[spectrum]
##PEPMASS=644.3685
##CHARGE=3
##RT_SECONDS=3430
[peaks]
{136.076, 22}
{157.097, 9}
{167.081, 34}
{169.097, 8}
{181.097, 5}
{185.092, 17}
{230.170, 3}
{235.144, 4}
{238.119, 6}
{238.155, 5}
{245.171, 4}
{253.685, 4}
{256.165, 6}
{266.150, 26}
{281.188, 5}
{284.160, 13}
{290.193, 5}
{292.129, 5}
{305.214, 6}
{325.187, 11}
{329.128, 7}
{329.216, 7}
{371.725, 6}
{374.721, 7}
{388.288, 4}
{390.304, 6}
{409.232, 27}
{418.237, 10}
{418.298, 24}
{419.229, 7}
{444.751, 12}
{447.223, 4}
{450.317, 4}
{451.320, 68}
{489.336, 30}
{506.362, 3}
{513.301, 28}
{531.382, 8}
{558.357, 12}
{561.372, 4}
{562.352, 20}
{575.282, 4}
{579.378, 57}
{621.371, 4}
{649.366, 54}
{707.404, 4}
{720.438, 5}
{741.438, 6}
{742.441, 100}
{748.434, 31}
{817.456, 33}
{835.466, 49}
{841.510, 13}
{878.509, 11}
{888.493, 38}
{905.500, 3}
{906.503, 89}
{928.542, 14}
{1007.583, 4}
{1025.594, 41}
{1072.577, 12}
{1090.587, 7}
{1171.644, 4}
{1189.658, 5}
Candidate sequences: {"[TMTpro]-IAC[Carbamidomethyl]VSAPSVYQK[TMTpro]": "99%"}
Modifications: a TMTpro tag on the N-terminus, carbamidomethylation on C3 and a TMTpro tag on K12
Molecular formula: C74[13C]14H145N17[15N]4O24S
Theoretical neutral mass: 1930.0843 Da
Precursor mass error: -0.3 ppm
Bonds covered: 11 of 11
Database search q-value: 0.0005
Species: Mus musculus
Precursor neutral mass: 1930.084 Da
Peak annotations: 742.441 -> y3, 906.503 -> b6, 451.320 -> y1, 579.378 -> y2, 649.366 -> b3, 835.466 -> b5, 1025.594 -> y6, 888.493 -> b6-H2O, 167.081 -> internal-PS-H2O, 817.456 -> b5-H2O, 748.434 -> b4, 489.336 -> b2, 513.301 -> y6++, 266.150 -> internal-PSV-H2O, 418.298 -> b1, 136.076 -> Imm-Y, 562.352 -> y2-NH3, 185.092 -> internal-PS, 928.542 -> y5, 284.160 -> internal-PSV, 841.510 -> y4, 1072.577 -> b8-H2O, 878.509 -> a6, 157.097 -> internal-PS-CO, 169.097 -> internal-AP, 1090.587 -> b8, 305.214 -> cleaved tag, 390.304 -> a1, 371.725 -> y3++, 1189.658 -> b9, 292.129 -> internal-YQ, 720.438 -> a4, 290.193 -> y2++, 621.371 -> a3, 447.223 -> internal-PSVY, 1171.644 -> b9-H2O, 561.372 -> y2-H2O, 1007.583 -> y6-H2O, 575.282 -> internal-PSVYQ

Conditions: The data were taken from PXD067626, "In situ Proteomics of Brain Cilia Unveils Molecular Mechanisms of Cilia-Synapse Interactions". Sampled organism(s): Mus musculus. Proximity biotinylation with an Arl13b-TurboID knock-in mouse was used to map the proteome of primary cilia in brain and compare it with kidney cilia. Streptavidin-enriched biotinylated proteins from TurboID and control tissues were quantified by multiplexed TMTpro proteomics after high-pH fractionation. The proteins had been digested by trypsin. MS2 fragmentation method: HCD.